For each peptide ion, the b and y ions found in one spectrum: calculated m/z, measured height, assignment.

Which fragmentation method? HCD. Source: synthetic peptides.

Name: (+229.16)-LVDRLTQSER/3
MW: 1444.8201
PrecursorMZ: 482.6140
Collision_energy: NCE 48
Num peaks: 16
175.12 100 y1
304.16 8 y2
343.25 67 b1
357.23 18 b4^2
391.19 18 y3
413.77 2 b5^2
442.32 30 b2
445.25 12 y7^2
464.29 4 b6^2
519.25 15 y4
528.32 4 b7^2
552.29 2 y9^2
557.35 42 b3
620.30 24 y5
636.36 2 b9^2
733.38 12 y6

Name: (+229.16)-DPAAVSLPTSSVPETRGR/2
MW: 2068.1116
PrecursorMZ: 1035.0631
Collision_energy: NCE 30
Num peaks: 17
175.12 2 y1
232.14 1 y2
345.20 9 b1
489.29 3 y4
513.29 1 b3
584.32 2 b4
593.81 1 y11^2
683.39 3 b5
693.87 1 y13^2
715.38 2 y6
770.42 2 b6
862.97 100 y17^2
883.51 3 b7
901.48 1 y8
1186.62 4 y11
1386.73 1 y13
1724.93 1 y17

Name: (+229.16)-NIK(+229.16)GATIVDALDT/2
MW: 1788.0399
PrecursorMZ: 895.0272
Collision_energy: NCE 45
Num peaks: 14
120.07 9 y1
235.09 9 y2
344.21 80 b1
457.30 31 b2
522.33 100 b6^2
578.88 23 b7^2
628.41 8 b8^2
685.92 36 b9^2
814.56 8 b3
871.58 8 b4
942.61 8 b5
1043.66 7 b6
1156.75 2 b7
1370.84 2 b9

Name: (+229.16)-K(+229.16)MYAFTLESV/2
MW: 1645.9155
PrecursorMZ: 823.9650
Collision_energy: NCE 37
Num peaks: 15
118.09 5 y1
205.12 12 y2
334.16 1 y3
550.32 58 b5^2
600.85 100 b6^2
657.39 28 b7^2
718.47 7 b2
721.91 29 b8^2
765.43 8 b9^2
881.53 8 b3
952.57 11 b4
1099.64 10 b5
1200.69 10 b6
1313.77 2 b7
1442.81 2 b8

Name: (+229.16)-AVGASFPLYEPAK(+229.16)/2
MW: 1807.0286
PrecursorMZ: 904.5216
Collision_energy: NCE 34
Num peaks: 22
301.21 35 b1
376.28 29 y1
400.28 29 b2
447.31 3 y2
457.30 17 b3
523.81 2 y7^2
528.33 23 b4
544.37 100 y3
615.37 33 b5
673.41 16 y4
762.43 32 b6
836.47 10 y5
859.49 2 b7
949.56 3 y6
972.57 8 b8
1046.61 30 y7
1135.63 6 b9
1193.68 4 y8
1264.68 11 b10
1280.71 3 y9
1408.77 3 y11
1507.84 1 y12

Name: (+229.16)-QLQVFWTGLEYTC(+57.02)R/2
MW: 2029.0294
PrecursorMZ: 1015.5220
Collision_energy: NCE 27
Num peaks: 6
358.23 100 b1
471.31 50 b2
599.26 50 y4
599.37 100 b3
698.44 100 b4
845.51 50 b5

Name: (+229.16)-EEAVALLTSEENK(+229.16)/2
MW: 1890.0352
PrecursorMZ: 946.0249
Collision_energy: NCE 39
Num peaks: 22
359.21 36 b1
376.28 31 y1
488.26 66 b2
490.32 37 y2
559.29 94 b3
619.36 23 y3
658.36 79 b4
729.40 100 b5
748.40 11 y4
835.44 22 y5
842.48 55 b6
936.48 32 y6
955.57 25 b7
1049.57 25 y7
1056.61 7 b8
1143.65 2 b9
1162.65 17 y8
1233.69 22 y9
1332.76 5 y10
1401.73 2 b11
1403.79 4 y11
1532.84 3 y12

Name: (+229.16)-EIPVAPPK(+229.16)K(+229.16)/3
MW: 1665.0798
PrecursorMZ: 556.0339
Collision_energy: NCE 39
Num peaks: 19
359.21 69 b1
367.27 1 y2^2
376.28 11 y1
415.80 9 y3^2
464.32 100 y4^2
472.30 60 b2
499.84 24 y5^2
549.38 2 y6^2
569.35 5 b3
597.90 39 y7^2
645.91 1 b8^2
654.44 4 y8^2
668.42 15 b4
733.53 2 y2
739.46 18 b5
830.59 8 y3
927.64 16 y4
998.68 4 y5
1194.80 2 y7

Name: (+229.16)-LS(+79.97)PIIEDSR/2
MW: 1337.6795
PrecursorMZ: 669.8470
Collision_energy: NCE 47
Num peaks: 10
175.12 21 y1
262.15 100 y2
343.25 16 b1
377.18 7 y3
506.22 2 y4
510.25 1 b2
619.30 2 y5
720.39 2 b4
732.39 1 y6
829.44 8 y7

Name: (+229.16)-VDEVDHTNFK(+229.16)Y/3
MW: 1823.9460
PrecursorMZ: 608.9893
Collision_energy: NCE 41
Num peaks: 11
329.24 9 b1
444.27 24 b2
462.73 11 b6^2
513.26 4 b7^2
539.34 18 y2
573.31 36 b3
672.38 16 b4
686.41 16 y3
787.40 100 b5
800.45 21 y4
901.50 21 y5

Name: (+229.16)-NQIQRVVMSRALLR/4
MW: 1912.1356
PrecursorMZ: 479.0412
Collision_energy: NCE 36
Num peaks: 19
175.12 100 y1
288.20 22 y2
344.21 44 b1
401.29 22 y3
423.75 11 y7^2
435.26 22 b5^2
472.27 78 b2
472.32 22 y4
473.29 67 y8^2
481.28 33 b10^3
484.80 22 b6^2
504.96 11 b11^3
522.82 33 y9^2
534.33 33 b7^2
580.35 22 b13^3
585.36 22 b3
599.85 11 b8^2
643.37 11 b9^2
713.41 22 b4

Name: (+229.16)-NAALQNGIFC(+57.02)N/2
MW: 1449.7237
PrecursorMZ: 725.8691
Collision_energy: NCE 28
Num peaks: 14
133.06 4 y1
293.09 93 y2
344.21 4 b1
415.25 5 b2
440.16 66 y3
486.29 21 b3
599.37 27 b4
610.27 3 y5
724.31 4 y6
727.43 33 b5
841.47 21 b6
898.49 56 b7
1011.58 100 b8
1158.65 48 b9

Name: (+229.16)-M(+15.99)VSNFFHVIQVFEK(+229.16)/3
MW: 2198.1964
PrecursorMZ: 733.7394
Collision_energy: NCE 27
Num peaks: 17
376.28 17 y1
505.32 17 y2
554.78 100 b7^2
604.31 83 b8^2
614.87 13 y8^2
652.39 57 y3
660.85 52 b9^2
724.88 61 b10^2
751.46 39 y4
774.42 52 b11^2
824.42 9 b5
847.95 9 b12^2
879.51 35 y5
912.47 13 b13^2
971.49 22 b6
992.60 39 y6
1091.67 9 y7

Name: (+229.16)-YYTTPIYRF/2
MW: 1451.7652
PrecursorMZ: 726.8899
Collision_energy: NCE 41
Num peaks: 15
166.09 4 y1
322.19 9 y2
393.23 58 b1
485.25 6 y3
556.30 36 b2
644.35 3 b8^2
657.34 49 b3
695.39 26 y5
758.39 100 b4
796.44 7 y6
855.45 3 b5
897.48 14 y7
968.53 21 b6
1060.55 25 y8
1131.59 7 b7